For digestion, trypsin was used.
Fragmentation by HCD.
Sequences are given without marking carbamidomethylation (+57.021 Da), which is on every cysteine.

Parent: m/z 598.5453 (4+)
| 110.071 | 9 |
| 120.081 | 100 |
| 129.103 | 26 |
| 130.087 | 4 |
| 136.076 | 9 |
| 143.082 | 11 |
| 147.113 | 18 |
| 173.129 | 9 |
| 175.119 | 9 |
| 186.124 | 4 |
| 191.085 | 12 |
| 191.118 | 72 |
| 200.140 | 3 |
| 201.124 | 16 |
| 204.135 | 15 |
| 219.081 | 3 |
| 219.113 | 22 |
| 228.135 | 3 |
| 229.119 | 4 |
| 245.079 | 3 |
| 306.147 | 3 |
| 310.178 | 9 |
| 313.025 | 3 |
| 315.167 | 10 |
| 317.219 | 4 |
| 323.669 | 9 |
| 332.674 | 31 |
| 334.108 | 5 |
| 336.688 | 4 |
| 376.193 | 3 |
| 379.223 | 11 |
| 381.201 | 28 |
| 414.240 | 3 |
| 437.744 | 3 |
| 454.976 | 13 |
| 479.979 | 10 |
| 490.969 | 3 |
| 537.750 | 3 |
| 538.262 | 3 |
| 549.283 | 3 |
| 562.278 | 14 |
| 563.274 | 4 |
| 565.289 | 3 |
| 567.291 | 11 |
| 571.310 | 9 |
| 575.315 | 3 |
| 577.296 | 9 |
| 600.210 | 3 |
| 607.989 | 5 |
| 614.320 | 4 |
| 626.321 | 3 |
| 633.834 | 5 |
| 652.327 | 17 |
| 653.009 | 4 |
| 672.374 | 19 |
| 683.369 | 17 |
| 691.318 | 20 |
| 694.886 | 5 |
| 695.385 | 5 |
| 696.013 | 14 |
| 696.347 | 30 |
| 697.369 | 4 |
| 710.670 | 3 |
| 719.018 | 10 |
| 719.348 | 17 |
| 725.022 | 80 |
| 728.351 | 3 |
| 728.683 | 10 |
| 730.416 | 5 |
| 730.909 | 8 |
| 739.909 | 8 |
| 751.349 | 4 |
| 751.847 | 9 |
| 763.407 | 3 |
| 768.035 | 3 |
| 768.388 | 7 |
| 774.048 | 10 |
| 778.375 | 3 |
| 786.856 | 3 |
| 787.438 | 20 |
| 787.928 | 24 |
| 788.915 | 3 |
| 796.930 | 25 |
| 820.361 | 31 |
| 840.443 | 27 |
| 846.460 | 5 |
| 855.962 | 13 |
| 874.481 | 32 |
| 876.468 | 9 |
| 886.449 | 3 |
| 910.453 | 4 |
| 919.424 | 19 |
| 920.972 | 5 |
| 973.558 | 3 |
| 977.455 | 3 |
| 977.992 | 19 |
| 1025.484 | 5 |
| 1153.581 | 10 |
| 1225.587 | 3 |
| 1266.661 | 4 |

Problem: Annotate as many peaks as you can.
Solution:
Imm-H 110.071
Imm-F 120.081
y1-H2O 129.103
y1-NH3 130.087
y1 147.113
y2-H2O 186.124
a2 191.118
y2 204.135
b2 219.113
b3 306.147
int. GSLG 315.167
y3 317.219
int. SMD 334.108
y7²⁺ 336.688
y6 575.315
y19³⁺ 652.327
y7 672.374
y14²⁺ 694.886
y14²⁺ 13C 695.385
y20³⁺ 696.013
y20³⁺ 13C 696.347
y21³⁺ 725.022
y15²⁺ 730.416
y22³⁺ 774.048
b15²⁺ 786.856
y16²⁺ 787.438
y17²⁺ 855.962
y9 876.468
y19²⁺ 977.992

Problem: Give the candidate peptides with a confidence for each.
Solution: AFSMDEHNAALRTAGFPNGSLGK - confident, 99%

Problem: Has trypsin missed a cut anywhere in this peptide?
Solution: 1 skipped, after R12.

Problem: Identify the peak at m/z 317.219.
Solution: Ion y3 is the peak at m/z 317.219: the last 3 residues (LGK), charge 1+.